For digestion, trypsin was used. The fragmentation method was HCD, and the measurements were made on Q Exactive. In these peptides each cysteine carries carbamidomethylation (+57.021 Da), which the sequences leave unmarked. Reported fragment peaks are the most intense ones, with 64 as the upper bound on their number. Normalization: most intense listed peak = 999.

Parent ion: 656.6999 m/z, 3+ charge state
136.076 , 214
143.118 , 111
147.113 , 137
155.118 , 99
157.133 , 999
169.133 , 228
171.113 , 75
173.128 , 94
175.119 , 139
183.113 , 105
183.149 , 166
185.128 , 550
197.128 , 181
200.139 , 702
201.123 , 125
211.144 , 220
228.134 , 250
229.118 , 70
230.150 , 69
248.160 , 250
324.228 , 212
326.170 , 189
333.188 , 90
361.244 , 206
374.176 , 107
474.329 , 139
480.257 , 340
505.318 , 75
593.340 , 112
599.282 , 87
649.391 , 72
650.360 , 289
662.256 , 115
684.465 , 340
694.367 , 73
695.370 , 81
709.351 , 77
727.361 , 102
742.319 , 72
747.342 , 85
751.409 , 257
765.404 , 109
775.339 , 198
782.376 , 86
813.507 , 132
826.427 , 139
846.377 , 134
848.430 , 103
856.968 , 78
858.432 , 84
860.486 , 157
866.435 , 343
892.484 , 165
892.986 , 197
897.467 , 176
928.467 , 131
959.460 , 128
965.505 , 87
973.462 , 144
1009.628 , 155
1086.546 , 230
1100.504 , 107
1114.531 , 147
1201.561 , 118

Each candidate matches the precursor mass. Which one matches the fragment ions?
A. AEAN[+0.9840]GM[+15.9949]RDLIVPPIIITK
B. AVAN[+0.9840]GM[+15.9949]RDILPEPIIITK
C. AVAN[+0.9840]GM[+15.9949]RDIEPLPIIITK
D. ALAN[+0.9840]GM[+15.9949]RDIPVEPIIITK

Option D. Looking at matched b and y ions, we get 5 for A, 7 for B, 6 for C and 13 for D.

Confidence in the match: fairly confident, 95%
Peaks accounted for: a2+ at 157.133, b2+ at 185.128, y6+ at 684.465, y2+ at 248.160, int PII at 324.228, y3+ at 361.244, y16++ iso1 at 892.986, int DIP at 326.170, y16++ at 892.484, y16-CH4SO++ at 860.486, y9+ at 1009.628, y4+ at 474.329, y1+ at 147.113, b8+ at 846.377, y7+ at 813.507, b9+ at 959.460, b8-CH4SO+ at 782.376, y15++ at 856.968, y9++ at 505.318, int PVEPII at 649.391, y2-H2O+ at 230.150